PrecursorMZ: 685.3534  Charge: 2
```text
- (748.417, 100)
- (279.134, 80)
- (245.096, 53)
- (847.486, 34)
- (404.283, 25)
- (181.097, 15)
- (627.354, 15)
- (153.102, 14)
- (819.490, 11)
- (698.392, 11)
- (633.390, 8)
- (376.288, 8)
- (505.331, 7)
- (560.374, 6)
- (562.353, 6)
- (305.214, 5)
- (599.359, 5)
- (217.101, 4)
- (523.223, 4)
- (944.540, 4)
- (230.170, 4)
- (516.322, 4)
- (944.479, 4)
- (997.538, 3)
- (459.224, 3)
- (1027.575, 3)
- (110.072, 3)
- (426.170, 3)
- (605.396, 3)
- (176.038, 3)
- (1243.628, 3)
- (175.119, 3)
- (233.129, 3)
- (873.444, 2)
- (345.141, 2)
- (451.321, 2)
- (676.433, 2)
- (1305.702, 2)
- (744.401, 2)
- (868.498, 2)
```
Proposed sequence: (+304.21)-VTGADVPM(+15.99)PY (confident)
Chemical formula: C55[13C]7H97N11[15N]2O19S | Theoretical neutral mass: 1368.6920 Da | Mass error: +0.2 ppm | Explained intensity: 77% | Backbone bonds with an ion: 8 of 9 | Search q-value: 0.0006 | Organism: Homo sapiens | Termini: one end was not made by the enzyme
Interpreted peaks: 279.134 is y2+, 426.170 is y3+, 523.223 is y4+, 404.283 is b1+, 505.331 is b2+, 562.353 is b3+, 633.390 is b4+, 748.417 is b5+, 847.486 is b6+, 944.540 is b7+, 459.224 is y4-CH4SO+, 1027.575 is b8-CH4SO+, 376.288 is a1+, 605.396 is a4+, 819.490 is a6+, 217.101 is PM(+15.99)-CO internal, 245.096 is PM(+15.99) internal, 345.141 is TGAD internal, 305.214 is tag ion

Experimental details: Sample from Homo sapiens. Protease: trypsin. Instrument for these spectra: Q Exactive HF-X. Multiply charged fragments may be listed at their singly charged m/z, since the data were charge-deconvoluted.